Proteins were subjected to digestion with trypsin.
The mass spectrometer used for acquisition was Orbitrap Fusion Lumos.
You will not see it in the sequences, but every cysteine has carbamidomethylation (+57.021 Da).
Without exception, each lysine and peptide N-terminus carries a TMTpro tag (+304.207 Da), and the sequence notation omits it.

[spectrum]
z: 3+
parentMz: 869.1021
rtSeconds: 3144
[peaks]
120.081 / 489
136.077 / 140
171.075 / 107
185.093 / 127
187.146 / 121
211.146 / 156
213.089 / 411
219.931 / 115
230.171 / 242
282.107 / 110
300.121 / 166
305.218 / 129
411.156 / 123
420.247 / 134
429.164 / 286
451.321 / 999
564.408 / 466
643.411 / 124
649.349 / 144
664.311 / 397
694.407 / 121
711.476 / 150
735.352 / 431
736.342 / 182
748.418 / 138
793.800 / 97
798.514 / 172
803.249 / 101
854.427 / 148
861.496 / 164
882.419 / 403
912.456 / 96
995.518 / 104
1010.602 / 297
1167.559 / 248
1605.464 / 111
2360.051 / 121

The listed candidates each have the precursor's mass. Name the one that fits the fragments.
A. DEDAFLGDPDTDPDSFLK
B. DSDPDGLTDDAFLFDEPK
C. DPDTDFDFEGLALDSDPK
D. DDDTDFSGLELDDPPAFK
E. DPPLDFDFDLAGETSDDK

Answer A: DEDAFLGDPDTDPDSFLK.

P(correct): 0.99
What each peak is:
| m/z | ion |
|---|---|
| 120.081 | imm(F) |
| 185.093 | DP-CO internal |
| 213.089 | DP internal |
| 300.121 | PDS internal |
| 305.218 | intact tag |
| 420.247 | b(1) |
| 429.164 | DPDT internal |
| 451.321 | y(1) |
| 564.408 | y(2) |
| 664.311 | b(3) |
| 711.476 | y(3) |
| 735.352 | b(4) |
| 798.514 | y(4) |
| 854.427 | a(5) |
| 882.419 | b(5) |
| 995.518 | b(6) |
| 1010.602 | y(6) |
| 1167.559 | b(8) |